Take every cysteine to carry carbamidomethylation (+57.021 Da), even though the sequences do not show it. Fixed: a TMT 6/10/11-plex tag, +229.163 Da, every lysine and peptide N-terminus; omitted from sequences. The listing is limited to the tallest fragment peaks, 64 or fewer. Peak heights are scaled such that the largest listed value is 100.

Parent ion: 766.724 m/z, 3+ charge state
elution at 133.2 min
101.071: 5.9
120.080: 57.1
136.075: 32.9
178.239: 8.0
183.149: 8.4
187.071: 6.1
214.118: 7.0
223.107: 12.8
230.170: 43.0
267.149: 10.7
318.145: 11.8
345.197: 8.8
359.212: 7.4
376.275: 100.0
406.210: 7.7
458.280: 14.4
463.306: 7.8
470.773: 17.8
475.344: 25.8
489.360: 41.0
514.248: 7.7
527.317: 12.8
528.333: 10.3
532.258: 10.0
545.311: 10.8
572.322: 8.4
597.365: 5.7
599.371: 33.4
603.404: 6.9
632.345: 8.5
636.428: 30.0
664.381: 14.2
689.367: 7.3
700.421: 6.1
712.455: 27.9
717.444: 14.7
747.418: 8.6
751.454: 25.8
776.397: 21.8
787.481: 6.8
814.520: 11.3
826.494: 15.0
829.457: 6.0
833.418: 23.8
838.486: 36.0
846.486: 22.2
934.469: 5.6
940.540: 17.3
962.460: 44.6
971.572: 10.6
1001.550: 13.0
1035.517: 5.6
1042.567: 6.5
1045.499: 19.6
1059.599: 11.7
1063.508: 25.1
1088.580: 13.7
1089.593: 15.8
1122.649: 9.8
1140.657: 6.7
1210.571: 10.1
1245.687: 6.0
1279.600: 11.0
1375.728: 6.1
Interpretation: EVSSGSGETFSYSDFLK, almost certain
Monoisotopic mass: 2297.1469 Da
Share of listed intensity explained: 58%
Cleavages seen: 16 of 16
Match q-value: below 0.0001
Protein match: Allograft inflammatory factor 1 (AIF1, A0ABI7ZBC4)
Position in protein: 102-118
Species: Felis catus
Measured neutral mass: 2297.150 Da
Residues the ladder does not order: none
Peak assignments:
m/z 120.080: imm(F)
m/z 136.075: imm(Y)
m/z 187.071: internal-GE
m/z 230.170: cleaved tag
m/z 359.212: b1
m/z 376.275: y1
m/z 458.280: b2
m/z 489.360: y2
m/z 545.311: b3
m/z 632.345: b4
m/z 636.428: y3
m/z 689.367: b5
m/z 751.454: y4
m/z 776.397: b6
m/z 833.418: b7
m/z 838.486: y5
m/z 934.469: a8
m/z 962.460: b8
m/z 1001.550: y6
m/z 1035.517: a9
m/z 1045.499: b9-H2O
m/z 1063.508: b9
m/z 1088.580: y7
m/z 1210.571: b10
m/z 1279.600: b11-H2O

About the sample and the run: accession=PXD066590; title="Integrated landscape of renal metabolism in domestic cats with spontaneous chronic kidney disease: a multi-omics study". The specimen is from Felis catus. Conditions of this sample: material: kidney cortex. Digestion of the proteins employed trypsin. Acquisition instrument: Orbitrap Fusion Lumos.